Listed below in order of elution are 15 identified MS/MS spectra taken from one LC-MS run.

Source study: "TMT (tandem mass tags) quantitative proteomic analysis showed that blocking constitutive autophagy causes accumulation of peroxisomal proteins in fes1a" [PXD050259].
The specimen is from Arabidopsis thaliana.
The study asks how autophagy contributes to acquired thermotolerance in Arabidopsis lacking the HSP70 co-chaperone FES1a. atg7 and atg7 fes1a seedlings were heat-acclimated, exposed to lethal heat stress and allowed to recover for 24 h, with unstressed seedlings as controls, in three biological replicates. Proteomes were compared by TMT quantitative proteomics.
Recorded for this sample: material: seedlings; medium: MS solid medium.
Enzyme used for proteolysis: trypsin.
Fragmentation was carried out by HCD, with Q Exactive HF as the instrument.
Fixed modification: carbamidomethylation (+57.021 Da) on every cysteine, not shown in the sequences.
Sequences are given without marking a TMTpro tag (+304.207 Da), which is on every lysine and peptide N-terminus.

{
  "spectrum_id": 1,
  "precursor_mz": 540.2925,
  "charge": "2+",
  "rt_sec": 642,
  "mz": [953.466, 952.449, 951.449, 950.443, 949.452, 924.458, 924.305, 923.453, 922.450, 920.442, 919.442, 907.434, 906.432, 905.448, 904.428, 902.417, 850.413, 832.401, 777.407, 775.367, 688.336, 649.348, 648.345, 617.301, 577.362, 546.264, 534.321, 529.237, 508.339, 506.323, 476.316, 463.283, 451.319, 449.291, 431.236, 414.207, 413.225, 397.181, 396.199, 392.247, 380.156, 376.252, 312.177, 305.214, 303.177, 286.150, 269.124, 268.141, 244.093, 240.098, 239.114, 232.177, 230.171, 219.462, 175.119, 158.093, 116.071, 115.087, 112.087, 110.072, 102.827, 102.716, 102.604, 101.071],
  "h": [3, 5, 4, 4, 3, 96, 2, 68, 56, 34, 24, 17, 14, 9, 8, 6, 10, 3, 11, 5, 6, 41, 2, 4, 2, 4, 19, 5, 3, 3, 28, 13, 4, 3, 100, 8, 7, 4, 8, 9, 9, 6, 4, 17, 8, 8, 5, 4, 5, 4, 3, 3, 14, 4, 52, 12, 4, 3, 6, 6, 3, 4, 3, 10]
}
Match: SAADQQR
Chance of being right: 99%
Calculated mass: 1078.5692 Da | Precursor mass error: +1.2 ppm | Measured neutral mass: 1078.570 Da
Annotation:
mz,ion
101.071,immonium Q
112.087,immonium R-NH3
158.093,y1-NH3
175.119,y1
286.150,y2-NH3
303.177,y2
305.214,whole tag
392.247,b1
413.225,y3-H2O
414.207,y3-NH3
431.236,y3
463.283,b2
506.323,a3
529.237,y4-NH3
534.321,b3
546.264,y4
617.301,y5
649.348,b4
688.336,y6
777.407,b5

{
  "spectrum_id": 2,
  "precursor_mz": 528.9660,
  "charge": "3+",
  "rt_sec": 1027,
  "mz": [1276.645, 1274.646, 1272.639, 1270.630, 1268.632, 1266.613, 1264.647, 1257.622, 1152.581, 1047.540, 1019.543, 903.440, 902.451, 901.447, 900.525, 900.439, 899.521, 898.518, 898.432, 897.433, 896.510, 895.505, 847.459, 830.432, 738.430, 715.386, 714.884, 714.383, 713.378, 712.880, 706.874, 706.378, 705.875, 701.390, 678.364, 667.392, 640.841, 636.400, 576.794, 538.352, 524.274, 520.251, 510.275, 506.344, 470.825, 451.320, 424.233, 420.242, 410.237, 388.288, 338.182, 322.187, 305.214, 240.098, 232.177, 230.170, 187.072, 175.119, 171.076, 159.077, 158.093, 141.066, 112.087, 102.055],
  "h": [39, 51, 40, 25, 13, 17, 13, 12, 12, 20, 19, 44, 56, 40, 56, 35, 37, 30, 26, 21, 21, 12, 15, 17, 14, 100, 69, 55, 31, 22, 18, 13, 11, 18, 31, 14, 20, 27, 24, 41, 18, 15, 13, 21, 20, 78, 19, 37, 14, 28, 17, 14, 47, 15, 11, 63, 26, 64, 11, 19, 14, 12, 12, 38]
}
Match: RAEGEAESK
Chance of being right: 90%
Calculated mass: 1583.8764 Da | Precursor mass error: -0.2 ppm | Measured neutral mass: 1583.876 Da
Annotation:
mz,ion
102.055,immonium E
112.087,immonium R-NH3
305.214,whole tag
424.233,b5++
451.320,y1
524.274,b7++
538.352,y2
667.392,y3
701.390,b4-NH3
738.430,y4
830.432,b5-NH3
847.459,b5
1019.543,a7
1047.540,b7

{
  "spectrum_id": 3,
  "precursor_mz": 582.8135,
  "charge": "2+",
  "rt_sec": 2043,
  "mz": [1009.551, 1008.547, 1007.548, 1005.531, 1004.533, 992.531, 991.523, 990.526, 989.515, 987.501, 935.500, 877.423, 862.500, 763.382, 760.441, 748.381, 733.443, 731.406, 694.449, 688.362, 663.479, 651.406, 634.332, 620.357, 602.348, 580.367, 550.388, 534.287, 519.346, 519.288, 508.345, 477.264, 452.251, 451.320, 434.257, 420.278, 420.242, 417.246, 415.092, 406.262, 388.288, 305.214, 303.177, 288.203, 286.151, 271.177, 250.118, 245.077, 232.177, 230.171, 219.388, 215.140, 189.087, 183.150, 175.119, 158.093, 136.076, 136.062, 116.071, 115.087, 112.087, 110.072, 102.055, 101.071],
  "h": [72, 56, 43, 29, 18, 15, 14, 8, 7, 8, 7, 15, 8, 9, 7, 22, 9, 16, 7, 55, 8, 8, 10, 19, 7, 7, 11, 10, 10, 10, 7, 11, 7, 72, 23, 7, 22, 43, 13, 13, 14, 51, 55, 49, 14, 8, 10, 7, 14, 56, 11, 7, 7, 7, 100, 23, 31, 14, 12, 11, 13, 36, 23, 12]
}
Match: GDGVDELR
Chance of being right: 98%
Calculated mass: 1163.6107 Da | Precursor mass error: +1.5 ppm | Protein: 3-ketoacyl-CoA thiolase 2, peroxisomal (PED1, Q56WD9) | Taxon: Arabidopsis thaliana | Measured neutral mass: 1163.612 Da
Annotation:
mz,ion
102.055,immonium E
112.087,immonium R-NH3
158.093,y1-NH3
175.119,y1
271.177,y2-NH3
288.203,y2
305.214,whole tag
417.246,y3
477.264,b2
534.287,b3
688.362,y6
748.381,b5
877.423,b6

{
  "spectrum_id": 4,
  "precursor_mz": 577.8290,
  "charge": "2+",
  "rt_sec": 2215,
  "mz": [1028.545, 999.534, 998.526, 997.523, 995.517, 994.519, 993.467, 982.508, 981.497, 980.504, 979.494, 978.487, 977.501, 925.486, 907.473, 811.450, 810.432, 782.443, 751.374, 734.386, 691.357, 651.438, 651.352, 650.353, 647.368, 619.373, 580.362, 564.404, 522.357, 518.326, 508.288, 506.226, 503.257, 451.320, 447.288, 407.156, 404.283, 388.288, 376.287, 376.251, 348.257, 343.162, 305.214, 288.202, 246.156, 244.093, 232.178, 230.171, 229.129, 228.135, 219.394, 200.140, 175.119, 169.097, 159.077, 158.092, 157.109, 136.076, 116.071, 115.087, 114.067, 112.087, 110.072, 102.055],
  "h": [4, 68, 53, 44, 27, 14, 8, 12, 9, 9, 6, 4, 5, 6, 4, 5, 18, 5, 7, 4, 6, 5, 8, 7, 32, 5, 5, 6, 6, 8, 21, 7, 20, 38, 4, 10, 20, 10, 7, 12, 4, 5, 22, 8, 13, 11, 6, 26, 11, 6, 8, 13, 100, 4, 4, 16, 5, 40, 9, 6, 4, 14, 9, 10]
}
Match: VNEYVAR
Chance of being right: 99%
Calculated mass: 1153.6416 Da | Precursor mass error: +1.6 ppm | Measured neutral mass: 1153.643 Da
Annotation:
mz,ion
102.055,immonium E
112.087,immonium R-NH3
136.076,immonium Y
157.109,y1-H2O
158.092,y1-NH3
175.119,y1
229.129,y2-NH3
246.156,y2
305.214,whole tag
376.287,a1
404.283,b1
407.156,NEY internal
506.226,NEYV internal
508.288,y4
518.326,b2
619.373,a3
647.368,b3
751.374,y6
782.443,a4
810.432,b4

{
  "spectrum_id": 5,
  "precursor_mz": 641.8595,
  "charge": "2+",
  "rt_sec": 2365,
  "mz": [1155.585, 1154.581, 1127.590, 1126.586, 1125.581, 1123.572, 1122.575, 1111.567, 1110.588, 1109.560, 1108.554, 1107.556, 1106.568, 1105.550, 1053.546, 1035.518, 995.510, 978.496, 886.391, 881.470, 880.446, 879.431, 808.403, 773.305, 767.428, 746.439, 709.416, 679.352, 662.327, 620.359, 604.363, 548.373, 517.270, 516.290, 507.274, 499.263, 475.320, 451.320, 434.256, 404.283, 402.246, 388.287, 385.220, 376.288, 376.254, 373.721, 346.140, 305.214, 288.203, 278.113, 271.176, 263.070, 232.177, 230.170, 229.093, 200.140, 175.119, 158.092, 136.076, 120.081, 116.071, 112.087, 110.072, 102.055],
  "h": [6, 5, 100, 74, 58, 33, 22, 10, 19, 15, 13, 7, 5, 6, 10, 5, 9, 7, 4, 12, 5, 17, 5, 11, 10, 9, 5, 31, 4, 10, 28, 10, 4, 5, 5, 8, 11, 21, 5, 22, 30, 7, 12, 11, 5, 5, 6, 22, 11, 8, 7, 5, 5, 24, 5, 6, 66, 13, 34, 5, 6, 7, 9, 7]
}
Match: VAEYNNIR
Chance of being right: 99%
Calculated mass: 1281.7002 Da | Precursor mass error: +3.3 ppm | Measured neutral mass: 1281.704 Da
Annotation:
mz,ion
102.055,immonium E
112.087,immonium R-NH3
136.076,immonium Y
158.092,y1-NH3
175.119,y1
271.176,y2-NH3
288.203,y2
305.214,whole tag
376.288,a1
385.220,y3-NH3
402.246,y3
404.283,b1
475.320,b2
499.263,y4-NH3
516.290,y4
604.363,b3
662.327,y5-NH3
679.352,y5
767.428,b4
808.403,y6
879.431,y7
881.470,b5
995.510,b6

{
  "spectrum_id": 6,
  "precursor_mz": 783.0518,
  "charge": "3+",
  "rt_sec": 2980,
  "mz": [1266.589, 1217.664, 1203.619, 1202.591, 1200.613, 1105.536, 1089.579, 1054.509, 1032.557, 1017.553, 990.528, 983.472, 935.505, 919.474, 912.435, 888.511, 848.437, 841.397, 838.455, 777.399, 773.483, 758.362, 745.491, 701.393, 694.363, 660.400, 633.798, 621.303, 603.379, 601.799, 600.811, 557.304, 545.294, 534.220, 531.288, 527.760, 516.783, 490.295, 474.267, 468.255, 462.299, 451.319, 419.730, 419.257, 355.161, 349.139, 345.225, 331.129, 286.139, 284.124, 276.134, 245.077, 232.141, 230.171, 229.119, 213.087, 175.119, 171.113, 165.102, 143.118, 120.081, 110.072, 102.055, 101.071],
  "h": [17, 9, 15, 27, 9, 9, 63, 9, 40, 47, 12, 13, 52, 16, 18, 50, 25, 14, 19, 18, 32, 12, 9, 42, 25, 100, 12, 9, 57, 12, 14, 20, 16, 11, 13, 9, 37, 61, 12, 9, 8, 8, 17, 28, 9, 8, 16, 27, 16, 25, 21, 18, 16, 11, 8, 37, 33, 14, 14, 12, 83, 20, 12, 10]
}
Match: NALGIDEPDAAAM(ox)HM(ox)EIGR
Chance of being right: 99%
Calculated mass: 2346.1269 Da | Precursor mass error: +2.9 ppm | Measured neutral mass: 2346.134 Da
Annotation:
mz,ion
102.055,immonium E
110.072,immonium H
175.119,y1
232.141,y2
284.124,PDA internal
286.139,GID internal
345.225,y3
355.161,PDAA internal
419.257,b1
462.299,a2
474.267,y4
490.295,b2
557.304,y5-CH4SO
603.379,b3
621.303,y5
660.400,b4
694.363,y6-CH4SO
745.491,a5
758.362,y6
773.483,b5
841.397,y7-CH4SO
888.511,b6
912.435,y8-CH4SO
983.472,y9-CH4SO
1017.553,b7
1054.509,y10-CH4SO
1266.589,y12-CH4SO

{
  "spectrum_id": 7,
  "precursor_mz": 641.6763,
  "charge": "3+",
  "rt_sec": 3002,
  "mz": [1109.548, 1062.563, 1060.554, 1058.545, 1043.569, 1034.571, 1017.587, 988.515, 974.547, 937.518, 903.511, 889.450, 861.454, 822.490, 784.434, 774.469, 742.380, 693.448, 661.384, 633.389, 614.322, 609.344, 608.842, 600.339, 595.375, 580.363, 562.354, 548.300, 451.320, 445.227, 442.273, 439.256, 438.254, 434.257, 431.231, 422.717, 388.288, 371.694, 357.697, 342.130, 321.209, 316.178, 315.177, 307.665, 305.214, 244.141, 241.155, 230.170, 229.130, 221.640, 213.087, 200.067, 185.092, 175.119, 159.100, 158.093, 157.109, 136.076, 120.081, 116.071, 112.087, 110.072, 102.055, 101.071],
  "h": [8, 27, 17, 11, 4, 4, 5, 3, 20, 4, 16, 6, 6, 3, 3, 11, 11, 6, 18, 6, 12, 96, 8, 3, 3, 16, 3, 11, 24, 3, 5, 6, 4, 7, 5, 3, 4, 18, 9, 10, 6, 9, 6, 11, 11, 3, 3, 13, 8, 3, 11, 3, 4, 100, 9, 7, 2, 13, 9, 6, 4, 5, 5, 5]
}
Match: HGDQFPDEIEK
Chance of being right: 99%
Calculated mass: 1922.0031 Da | Precursor mass error: +2.1 ppm | Measured neutral mass: 1922.007 Da
Annotation:
mz,ion
101.071,immonium Q
102.055,immonium E
110.072,immonium H
120.081,immonium F
221.640,b1++
305.214,whole tag
307.665,b3++
342.130,PDE internal
371.694,b4++
442.273,b1
445.227,b5++
451.320,y1
562.354,y2-H2O
580.363,y2
614.322,b3
693.448,y3
742.380,b4
822.490,y4
861.454,a5
889.450,b5
937.518,y5
1034.571,y6

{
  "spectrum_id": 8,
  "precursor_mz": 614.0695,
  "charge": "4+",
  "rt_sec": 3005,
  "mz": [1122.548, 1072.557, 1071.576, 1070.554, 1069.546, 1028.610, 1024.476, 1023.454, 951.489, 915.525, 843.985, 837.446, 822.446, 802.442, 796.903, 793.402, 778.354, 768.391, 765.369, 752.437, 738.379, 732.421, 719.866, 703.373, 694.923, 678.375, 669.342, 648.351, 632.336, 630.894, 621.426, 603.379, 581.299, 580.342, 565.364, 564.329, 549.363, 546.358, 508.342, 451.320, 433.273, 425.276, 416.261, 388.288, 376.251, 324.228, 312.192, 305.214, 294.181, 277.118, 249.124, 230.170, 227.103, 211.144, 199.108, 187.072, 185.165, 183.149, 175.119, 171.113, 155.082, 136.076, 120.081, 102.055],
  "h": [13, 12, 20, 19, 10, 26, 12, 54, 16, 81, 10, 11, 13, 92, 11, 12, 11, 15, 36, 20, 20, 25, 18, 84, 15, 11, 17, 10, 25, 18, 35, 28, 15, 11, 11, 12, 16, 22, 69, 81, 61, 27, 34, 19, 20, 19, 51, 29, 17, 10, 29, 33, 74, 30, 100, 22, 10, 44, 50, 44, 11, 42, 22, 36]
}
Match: QLGEEGPTGNEWEDRK
Chance of being right: 90%
Calculated mass: 2452.2480 Da | Precursor mass error: +0.4 ppm | Measured neutral mass: 2452.249 Da
Annotation:
mz,ion
102.055,immonium E
305.214,whole tag
433.273,b1
451.320,y1
546.358,b2
603.379,b3
669.342,y8++
719.866,y9++
732.421,b4
768.391,y10++
796.903,y11++

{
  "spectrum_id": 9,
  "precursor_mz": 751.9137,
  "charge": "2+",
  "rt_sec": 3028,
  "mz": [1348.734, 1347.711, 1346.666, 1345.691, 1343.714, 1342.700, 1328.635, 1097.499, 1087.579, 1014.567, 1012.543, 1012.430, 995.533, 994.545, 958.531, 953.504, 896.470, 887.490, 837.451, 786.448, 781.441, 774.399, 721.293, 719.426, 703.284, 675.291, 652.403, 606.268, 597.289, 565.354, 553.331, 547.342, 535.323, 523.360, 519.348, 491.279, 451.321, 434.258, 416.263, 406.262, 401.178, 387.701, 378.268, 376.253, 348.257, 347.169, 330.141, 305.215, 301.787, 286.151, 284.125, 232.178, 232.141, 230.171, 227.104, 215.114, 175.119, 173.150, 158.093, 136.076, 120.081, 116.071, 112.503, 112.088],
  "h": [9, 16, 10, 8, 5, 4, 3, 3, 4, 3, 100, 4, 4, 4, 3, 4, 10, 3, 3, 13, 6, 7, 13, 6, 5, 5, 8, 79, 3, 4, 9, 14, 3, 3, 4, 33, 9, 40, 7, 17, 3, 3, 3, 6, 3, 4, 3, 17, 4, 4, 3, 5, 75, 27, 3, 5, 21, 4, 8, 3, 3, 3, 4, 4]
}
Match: ADPEGLAEIQR
Chance of being right: 99%
Calculated mass: 1501.8061 Da | Precursor mass error: +4.5 ppm | Measured neutral mass: 1501.813 Da
Annotation:
mz,ion
112.088,immonium R-NH3
158.093,y1-NH3
175.119,y1
284.125,PEG internal
286.151,y2-NH3
305.215,whole tag
348.257,a1
376.253,b1
416.263,y3
491.279,b2
597.289,PEGLAE internal
774.399,b5
786.448,y7
887.490,b6
958.531,b7
994.545,y9-H2O
1012.543,y9

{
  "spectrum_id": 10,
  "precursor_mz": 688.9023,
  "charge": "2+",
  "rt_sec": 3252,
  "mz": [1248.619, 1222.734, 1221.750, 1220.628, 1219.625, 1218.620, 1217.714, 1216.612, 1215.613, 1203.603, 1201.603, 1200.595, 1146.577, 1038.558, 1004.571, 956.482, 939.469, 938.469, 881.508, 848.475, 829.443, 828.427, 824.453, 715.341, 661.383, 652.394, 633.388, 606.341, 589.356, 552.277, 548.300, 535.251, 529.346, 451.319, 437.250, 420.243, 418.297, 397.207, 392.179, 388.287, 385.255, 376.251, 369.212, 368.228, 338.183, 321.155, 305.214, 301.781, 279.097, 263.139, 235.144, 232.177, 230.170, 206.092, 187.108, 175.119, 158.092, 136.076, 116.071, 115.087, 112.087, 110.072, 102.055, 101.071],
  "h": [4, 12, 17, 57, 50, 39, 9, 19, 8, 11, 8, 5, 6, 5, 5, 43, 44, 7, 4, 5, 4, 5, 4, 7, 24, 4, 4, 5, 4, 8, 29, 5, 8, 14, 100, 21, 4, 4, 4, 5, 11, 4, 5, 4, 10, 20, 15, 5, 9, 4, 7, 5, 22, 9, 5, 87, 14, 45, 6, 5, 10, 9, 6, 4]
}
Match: ATEIEVGVVR
Chance of being right: 90%
Calculated mass: 1375.7996 Da | Precursor mass error: -6.9 ppm | Measured neutral mass: 1375.790 Da
Annotation:
mz,ion
102.055,immonium E
112.087,immonium R-NH3
158.092,y1-NH3
175.119,y1
305.214,whole tag
376.251,b1
529.346,y5
606.341,b3
848.475,b5
Probable co-eluting peptide: DQIYDVYR, 2+, precursor 688.36. Ions: y2 338.183, y3 437.250, b2 548.300, y4 552.277, b3 661.383, y5 715.341, b4 824.453, y6 828.427, b5 939.469, y7 956.482, b7 1201.603

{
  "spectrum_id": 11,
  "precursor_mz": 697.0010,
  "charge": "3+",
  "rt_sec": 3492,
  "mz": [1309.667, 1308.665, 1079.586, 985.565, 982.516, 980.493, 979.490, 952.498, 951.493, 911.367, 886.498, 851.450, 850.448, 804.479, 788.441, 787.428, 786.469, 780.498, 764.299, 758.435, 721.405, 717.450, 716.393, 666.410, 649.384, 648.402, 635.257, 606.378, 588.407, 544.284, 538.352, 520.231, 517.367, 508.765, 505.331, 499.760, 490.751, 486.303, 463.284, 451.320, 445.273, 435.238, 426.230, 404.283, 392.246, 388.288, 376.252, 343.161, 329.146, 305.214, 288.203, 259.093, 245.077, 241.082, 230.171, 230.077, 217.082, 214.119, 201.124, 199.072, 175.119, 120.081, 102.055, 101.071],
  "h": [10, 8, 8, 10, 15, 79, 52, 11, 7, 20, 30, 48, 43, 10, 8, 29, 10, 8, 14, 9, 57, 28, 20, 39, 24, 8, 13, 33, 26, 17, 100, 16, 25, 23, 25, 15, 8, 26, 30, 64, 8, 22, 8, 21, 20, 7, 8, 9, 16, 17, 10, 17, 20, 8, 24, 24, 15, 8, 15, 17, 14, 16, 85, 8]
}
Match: VLAESESSAFEDQCGR
Chance of being right: 90%
Calculated mass: 2087.9754 Da | Precursor mass error: +2.7 ppm | Measured neutral mass: 2087.981 Da
Annotation:
mz,ion
101.071,immonium Q
102.055,immonium E
120.081,immonium F
175.119,y1
305.214,whole tag
404.283,b1
517.367,b2
520.231,y4
588.407,b3
635.257,y5
717.450,b4
764.299,y6
786.469,b5-H2O
804.479,b5
911.367,y7
Probable co-eluting peptide: SLTDEEVNDLQSK, 3+, precursor 696.04. Ions: y1 451.320, b2 505.331, y2 538.352, b3 606.378, y3 666.410, b4 721.405, b5 850.448, b6 979.490

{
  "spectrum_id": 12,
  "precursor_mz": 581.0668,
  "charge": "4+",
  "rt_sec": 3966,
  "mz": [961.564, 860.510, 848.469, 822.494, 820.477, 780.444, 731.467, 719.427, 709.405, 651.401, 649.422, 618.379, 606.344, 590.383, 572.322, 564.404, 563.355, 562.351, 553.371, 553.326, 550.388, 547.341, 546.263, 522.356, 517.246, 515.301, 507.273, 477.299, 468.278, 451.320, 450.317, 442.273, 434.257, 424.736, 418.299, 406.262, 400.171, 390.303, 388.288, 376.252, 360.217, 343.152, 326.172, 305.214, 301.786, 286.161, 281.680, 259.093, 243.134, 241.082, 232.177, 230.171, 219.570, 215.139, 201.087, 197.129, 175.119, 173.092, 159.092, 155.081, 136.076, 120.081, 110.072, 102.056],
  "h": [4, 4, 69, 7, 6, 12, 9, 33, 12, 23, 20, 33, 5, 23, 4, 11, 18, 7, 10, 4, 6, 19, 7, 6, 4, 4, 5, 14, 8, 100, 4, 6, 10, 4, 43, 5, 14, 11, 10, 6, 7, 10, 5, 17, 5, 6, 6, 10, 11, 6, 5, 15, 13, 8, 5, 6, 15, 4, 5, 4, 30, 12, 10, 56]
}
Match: IEALEASTDQHIEEK
Chance of being right: 99%
Calculated mass: 2320.2408 Da | Precursor mass error: -1.1 ppm | Measured neutral mass: 2320.238 Da
Annotation:
mz,ion
102.056,immonium E
110.072,immonium H
281.680,y2-H2O++
305.214,whole tag
390.303,a1
418.299,b1
451.320,y1
547.341,b2
562.351,y2-H2O
590.383,a3
618.379,b3
709.405,y3
731.467,b4
822.494,y4
860.510,b5

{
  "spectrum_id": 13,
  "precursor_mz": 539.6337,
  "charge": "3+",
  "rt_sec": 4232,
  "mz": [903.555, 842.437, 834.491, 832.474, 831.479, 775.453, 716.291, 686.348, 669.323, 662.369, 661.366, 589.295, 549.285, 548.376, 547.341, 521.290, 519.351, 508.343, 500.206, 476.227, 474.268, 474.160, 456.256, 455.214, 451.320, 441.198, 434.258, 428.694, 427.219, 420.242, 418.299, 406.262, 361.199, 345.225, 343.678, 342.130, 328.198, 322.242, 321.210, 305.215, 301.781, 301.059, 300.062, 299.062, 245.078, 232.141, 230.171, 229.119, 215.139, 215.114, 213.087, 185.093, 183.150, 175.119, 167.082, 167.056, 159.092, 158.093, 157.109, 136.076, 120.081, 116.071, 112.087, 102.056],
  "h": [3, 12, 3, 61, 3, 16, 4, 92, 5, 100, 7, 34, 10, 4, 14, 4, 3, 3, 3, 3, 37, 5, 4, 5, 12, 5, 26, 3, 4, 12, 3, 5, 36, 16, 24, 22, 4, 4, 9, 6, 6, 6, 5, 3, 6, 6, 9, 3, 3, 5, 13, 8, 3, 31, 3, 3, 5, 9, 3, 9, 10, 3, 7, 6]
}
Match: EIDIGVPDEIGR
Chance of being right: 99%
Calculated mass: 1615.8742 Da | Precursor mass error: +3.1 ppm | Measured neutral mass: 1615.879 Da
Annotation:
mz,ion
102.056,immonium E
112.087,immonium R-NH3
157.109,y1-H2O
158.093,y1-NH3
175.119,y1
185.093,PD-CO internal
213.087,PD internal
215.114,y2-NH3
229.119,ID internal
232.141,y2
245.078,DE internal
305.215,whole tag
328.198,y3-NH3
342.130,PDE internal
343.678,y6++
345.225,y3
406.262,a1
434.258,b1
441.198,VPDE internal
455.214,PDEI internal
456.256,y4-H2O
474.268,y4
519.351,a2
547.341,b2
589.295,y5
662.369,b3
669.323,y6-NH3
686.348,y6
775.453,b4
832.474,b5
842.437,y8

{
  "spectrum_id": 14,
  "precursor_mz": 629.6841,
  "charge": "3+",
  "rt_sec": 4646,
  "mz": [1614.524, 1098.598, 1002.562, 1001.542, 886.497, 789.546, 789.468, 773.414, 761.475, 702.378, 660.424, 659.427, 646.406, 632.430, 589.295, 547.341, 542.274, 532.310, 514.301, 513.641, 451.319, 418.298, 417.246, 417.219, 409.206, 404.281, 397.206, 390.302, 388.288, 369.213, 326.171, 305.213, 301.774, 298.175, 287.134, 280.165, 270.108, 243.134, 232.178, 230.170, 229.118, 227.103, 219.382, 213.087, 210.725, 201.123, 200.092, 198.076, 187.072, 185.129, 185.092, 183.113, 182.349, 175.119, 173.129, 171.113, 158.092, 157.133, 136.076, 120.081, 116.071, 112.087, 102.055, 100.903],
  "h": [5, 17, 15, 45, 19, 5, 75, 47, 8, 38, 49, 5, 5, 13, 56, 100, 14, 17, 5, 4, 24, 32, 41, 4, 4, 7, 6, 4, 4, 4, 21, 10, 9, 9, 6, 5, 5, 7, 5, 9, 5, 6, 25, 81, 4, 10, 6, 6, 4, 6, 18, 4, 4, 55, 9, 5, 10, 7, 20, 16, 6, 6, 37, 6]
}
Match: LEIEPDIALGDLER
Chance of being right: 99%
Calculated mass: 1886.0321 Da | Precursor mass error: -0.9 ppm | Measured neutral mass: 1886.030 Da
Annotation:
mz,ion
102.055,immonium E
112.087,immonium R-NH3
157.133,IA-CO internal
158.092,y1-NH3
171.113,LG internal
175.119,y1
185.092,PD-CO internal
185.129,IA internal
201.123,DI-CO internal
213.087,PD internal
227.103,EP internal
229.118,DI internal
243.134,EI internal
287.134,y2-NH3
305.213,whole tag
326.171,PDI internal
390.302,a1
397.206,PDIA internal
417.246,y3
418.298,b1
547.341,b2
589.295,y5
632.430,a3
660.424,b3
702.378,y6
761.475,a4
773.414,y7
789.468,b4
886.497,y8
1001.542,b6

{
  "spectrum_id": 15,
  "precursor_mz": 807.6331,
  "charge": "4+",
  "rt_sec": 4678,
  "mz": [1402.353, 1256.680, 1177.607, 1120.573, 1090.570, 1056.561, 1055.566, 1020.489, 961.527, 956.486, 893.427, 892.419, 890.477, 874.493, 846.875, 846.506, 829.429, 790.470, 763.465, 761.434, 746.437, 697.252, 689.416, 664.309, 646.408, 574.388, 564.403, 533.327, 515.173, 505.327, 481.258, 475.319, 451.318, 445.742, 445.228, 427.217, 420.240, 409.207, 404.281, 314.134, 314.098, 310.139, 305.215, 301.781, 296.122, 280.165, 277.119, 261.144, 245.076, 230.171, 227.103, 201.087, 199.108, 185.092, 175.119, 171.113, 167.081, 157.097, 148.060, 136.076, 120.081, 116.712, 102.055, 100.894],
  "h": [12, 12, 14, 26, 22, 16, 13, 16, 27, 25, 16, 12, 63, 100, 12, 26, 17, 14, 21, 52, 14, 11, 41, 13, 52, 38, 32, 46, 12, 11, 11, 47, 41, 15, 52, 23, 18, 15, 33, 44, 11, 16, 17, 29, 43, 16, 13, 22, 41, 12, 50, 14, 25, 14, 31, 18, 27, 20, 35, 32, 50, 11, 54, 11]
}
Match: DLLDEAESSNSEDVFESNPTEVAPSLE
Chance of being right: 90%
Calculated mass: 3226.4850 Da | Precursor mass error: +5.7 ppm | Measured neutral mass: 3226.503 Da
Annotation:
mz,ion
102.055,immonium E
120.081,immonium F
148.060,y1
261.144,y2
305.215,whole tag
420.240,b1
427.217,y4-H2O
445.228,y4
505.327,a2
533.327,b2
646.408,b3
761.434,b4
890.477,b5
Probable co-eluting peptide: VAVDGQPESIVQDIENM(ox)VR, 3+, precursor 807.09. Ions: y1 175.119, b2 475.319, b3 574.388, y5 664.309, b4 689.416, b5 746.437, b6 874.493, y7 892.419